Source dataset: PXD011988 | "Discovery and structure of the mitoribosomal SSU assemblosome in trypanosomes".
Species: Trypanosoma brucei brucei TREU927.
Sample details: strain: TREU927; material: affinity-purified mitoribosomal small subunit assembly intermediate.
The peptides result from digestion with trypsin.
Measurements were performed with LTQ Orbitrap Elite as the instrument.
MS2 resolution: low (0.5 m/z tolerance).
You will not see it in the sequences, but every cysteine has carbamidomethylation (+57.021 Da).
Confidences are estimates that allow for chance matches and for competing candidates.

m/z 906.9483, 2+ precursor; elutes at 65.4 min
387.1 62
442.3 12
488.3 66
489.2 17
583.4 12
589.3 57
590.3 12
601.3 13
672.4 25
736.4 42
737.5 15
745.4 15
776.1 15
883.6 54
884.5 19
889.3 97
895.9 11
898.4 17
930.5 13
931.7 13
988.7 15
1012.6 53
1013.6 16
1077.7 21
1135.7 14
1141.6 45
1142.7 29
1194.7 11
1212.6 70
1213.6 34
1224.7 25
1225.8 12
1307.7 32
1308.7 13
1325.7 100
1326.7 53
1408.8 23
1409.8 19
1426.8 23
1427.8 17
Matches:
1. LMSGVLAEEFFTTPDR	0.99
Elemental formula: C81H125N19O26S
Monoisotopic mass: 1811.8764 Da
Precursor error: +3.1 ppm
Bonds covered: 8 of 15
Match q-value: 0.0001
Organism: Trypanosoma brucei
Measured neutral mass: 1811.882 Da
Order not fixed by the main ion series: L1-V5, P14-R16
Peak assignments:
387.1 62 y3
442.3 12 ?
488.3 66 y4 or b5
489.2 17 ?
583.4 12 b6-H2O
589.3 57 y5
590.3 12 y5 iso1
601.3 13 b6
672.4 25 b7
736.4 42 y6
737.5 15 y6 iso1
745.4 15 ?
776.1 15 y14-H2O 2+
883.6 54 y7
884.5 19 y7 iso1
889.3 97 ?
895.9 11 ?
898.4 17 ?
930.5 13 b9
931.7 13 ?
988.7 15 ?
1012.6 53 y8
1013.6 16 y8 iso1
1077.7 21 b10
1135.7 14 ?
1141.6 45 y9
1142.7 29 y9 iso1
1194.7 11 ?
1212.6 70 y10
1213.6 34 y10 iso1
1224.7 25 b11
1225.8 12 b11 iso1
1307.7 32 b12-H2O
1308.7 13 ?
1325.7 100 y11
1326.7 53 y11 iso1
1408.8 23 b13-H2O
1409.8 19 b13-H2O iso1
1426.8 23 b13
1427.8 17 b13 iso1